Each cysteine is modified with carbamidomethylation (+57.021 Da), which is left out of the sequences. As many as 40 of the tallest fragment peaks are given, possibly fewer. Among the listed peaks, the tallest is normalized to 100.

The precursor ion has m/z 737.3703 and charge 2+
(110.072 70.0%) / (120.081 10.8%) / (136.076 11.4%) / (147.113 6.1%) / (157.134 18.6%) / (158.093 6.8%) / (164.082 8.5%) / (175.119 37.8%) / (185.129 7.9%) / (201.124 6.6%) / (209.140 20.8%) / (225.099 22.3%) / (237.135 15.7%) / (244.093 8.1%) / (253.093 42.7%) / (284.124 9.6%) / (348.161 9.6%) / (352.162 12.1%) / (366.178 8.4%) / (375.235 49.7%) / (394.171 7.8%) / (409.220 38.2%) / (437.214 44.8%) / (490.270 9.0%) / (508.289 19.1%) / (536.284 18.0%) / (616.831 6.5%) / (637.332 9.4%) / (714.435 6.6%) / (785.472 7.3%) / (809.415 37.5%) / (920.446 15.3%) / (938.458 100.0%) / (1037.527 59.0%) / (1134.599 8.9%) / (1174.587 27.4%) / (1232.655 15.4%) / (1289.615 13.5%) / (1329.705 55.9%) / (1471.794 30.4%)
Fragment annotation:
  110.072 H immonium
  120.081 F immonium
  157.134 a2
  158.093 y1-NH3
  175.119 y1
  185.129 b2
  201.124 internal SL
  209.140 internal HV-CO
  225.099 internal DH-CO
  237.135 internal HV
  253.093 internal DH
  352.162 internal DHV
  366.178 internal LDH
  375.235 y3
  409.220 a4
  437.214 b4
  508.289 a5
  536.284 b5
  637.332 y5
  809.415 y7
  920.446 y8-H2O
  938.458 y8
  1037.527 y9
  1174.587 y10
  1289.615 y11
Putative peptide: ALDHVEATFDSLR
Confidence in the match: 0.99
Modifications: none
Theoretical neutral mass: 1472.7260 Da
Matched intensity: 78%
Backbone bonds with an ion: 8 of 12
Precursor neutral mass: 1472.726 Da

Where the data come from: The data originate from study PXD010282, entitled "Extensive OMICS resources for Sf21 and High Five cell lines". Species in the dataset: Spodoptera frugiperda and Trichoplusia ni. Recorded for this sample: strain: Sf21; material: cells; extract: tryptic peptides, high pH reversed-phase prefractionated; method: MaxQuant Andromeda peak list, HCD FTMS. Cleaved with trypsin. Fragment peaks have been charge-reduced to 1+ wherever their charge could be determined.